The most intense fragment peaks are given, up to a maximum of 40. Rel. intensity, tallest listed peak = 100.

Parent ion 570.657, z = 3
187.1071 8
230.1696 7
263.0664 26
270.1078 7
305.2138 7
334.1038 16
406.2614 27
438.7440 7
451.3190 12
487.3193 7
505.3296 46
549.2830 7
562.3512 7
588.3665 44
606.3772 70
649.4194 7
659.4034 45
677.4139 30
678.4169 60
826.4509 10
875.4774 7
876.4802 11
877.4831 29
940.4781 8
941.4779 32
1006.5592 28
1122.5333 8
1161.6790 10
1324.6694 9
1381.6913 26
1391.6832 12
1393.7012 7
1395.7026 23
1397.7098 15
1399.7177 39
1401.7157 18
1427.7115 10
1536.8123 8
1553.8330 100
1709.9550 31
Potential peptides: unknown

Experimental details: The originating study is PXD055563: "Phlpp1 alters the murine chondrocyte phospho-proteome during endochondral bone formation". Organism(s): Mus musculus. Experimental condition: material: chondrocytes; extract: total protein (unenriched); fraction: 11. The digesting enzyme was trypsin. Acquisition instrument: Orbitrap Fusion Lumos.